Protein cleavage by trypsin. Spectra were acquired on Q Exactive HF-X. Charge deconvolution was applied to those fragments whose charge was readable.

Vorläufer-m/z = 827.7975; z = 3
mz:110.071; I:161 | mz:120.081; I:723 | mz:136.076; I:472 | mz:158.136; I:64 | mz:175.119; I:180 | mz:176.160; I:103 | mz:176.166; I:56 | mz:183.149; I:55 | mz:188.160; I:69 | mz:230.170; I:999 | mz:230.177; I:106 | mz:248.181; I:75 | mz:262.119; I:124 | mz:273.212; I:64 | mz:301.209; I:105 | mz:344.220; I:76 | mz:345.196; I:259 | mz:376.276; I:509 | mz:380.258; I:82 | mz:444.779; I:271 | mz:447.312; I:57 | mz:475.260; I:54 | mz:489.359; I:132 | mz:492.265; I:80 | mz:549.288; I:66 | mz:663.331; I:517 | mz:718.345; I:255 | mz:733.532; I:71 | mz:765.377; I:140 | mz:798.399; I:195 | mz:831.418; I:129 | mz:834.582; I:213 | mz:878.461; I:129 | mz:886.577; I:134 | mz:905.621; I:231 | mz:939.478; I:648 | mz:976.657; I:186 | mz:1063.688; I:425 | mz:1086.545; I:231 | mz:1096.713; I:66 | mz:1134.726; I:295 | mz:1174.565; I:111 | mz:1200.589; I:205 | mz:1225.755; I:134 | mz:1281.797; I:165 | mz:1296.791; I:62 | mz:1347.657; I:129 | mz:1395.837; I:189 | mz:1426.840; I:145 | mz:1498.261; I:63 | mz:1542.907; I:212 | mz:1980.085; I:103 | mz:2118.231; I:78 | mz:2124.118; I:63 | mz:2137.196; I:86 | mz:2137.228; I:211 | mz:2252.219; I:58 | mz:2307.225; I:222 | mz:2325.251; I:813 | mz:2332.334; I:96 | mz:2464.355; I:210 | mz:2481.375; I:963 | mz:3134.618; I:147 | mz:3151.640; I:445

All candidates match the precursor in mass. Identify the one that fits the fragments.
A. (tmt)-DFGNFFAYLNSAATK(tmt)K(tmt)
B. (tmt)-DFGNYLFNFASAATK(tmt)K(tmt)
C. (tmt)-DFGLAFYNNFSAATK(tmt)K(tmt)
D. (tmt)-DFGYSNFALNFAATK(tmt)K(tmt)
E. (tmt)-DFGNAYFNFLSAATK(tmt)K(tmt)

B, i.e. (tmt)-DFGNYLFNFASAATK(tmt)K(tmt).

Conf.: 0.99
Fragment annotation: 230.170: whole tag, 2481.375: p, 120.081: F immonium, 939.478: b6, 663.331: b4, 376.276: y1, 136.076: Y immonium, 1063.688: y6, 1134.726: y7, 345.196: b1, 905.621: y4, 1086.545: b7, 834.582: y3, 1542.907: y10, 1200.589: b8, 1395.837: y9, 976.657: y5, 1281.797: y8, 1347.657: b9, 262.119: int(FN), 2137.196: y15, 492.265: b2, 733.532: y2, 549.288: b3